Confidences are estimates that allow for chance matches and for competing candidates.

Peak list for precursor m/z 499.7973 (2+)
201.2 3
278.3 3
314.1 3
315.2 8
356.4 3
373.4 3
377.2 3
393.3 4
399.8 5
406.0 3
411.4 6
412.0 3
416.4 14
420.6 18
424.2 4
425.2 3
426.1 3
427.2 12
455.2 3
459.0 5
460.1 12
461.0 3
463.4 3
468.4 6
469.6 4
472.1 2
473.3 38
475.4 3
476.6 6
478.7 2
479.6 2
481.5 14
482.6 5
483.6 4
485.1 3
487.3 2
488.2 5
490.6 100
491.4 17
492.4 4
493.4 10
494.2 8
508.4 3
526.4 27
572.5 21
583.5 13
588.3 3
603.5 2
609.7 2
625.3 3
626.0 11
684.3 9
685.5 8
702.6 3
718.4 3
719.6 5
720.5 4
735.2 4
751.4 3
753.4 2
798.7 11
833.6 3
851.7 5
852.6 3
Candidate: AELLVGTPAK
Estimated probability: 0.99
Mods: none; Elemental formula: C45H79N11O14; Matched intensity: 50%; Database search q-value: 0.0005; Precursor neutral mass: 997.580 Da; Order not shown by the fragments: A1-E2, P8-K10
Peak identities: 314.1 b3+, 315.2 y3+, 416.4 y4+, 427.2 b4+, 473.3 y5+, 490.6 p-H2O++, 508.4 b5-H2O+, 526.4 b5+, 572.5 y6+, 583.5 b6+, 684.3 b7+, 798.7 y8+

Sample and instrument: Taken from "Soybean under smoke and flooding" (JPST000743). Sample conditions: organism: Glycine max. Enzymatic digestion was performed using trypsin. Instrument used: LTQ Orbitrap. Expect fragment mass errors of up to 0.5 m/z.